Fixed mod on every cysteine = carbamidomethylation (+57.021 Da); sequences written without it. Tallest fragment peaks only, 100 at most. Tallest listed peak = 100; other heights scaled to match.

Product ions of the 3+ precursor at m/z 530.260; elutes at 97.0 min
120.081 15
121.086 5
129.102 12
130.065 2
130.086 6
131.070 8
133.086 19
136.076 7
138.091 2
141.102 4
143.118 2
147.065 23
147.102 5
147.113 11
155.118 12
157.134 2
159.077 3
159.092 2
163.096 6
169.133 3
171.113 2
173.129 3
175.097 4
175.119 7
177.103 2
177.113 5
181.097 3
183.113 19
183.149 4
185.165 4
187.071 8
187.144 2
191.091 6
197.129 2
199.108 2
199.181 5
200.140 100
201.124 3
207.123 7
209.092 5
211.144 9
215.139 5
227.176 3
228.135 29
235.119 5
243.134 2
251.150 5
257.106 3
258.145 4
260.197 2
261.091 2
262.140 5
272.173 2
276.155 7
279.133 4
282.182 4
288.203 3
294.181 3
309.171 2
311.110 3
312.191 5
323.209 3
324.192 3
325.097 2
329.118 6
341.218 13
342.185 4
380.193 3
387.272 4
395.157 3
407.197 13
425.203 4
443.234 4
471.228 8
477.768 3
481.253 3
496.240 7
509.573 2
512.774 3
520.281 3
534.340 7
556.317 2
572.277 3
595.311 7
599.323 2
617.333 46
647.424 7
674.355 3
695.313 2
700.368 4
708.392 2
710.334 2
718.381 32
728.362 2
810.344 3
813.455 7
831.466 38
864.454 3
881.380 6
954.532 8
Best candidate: LHEWEDALVAYDK (high, 90%)
Modifications: none
Chemical formula: C73H105N17O23
Theoretical neutral mass: 1587.7569 Da
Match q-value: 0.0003
Taxon: Homo sapiens
Residues the ladder does not order: L1-H2, W4-E5
Ions assigned: 407.197: y3-H2O, 129.102: y1-H2O, 147.113: y1, 496.240: y4, 136.076: Imm-Y, 595.311: y5, 130.086: y1-NH3, 881.380: b7, 262.140: y2, 251.150: b2, 425.203: y3, 380.193: b3, 810.344: b6, 708.392: y6, 159.092: Imm-W, 695.313: b5

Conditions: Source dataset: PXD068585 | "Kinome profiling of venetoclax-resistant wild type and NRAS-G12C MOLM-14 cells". Species sampled: Homo sapiens. Sample conditions: strain: MOLM-14; material: cells; genotype: NRAS G12C; extract: multiplexed kinase inhibitor bead enrichment. Proteins were cut into peptides with trypsin. Note that the data were acquired on Q Exactive HF with HCD fragmentation.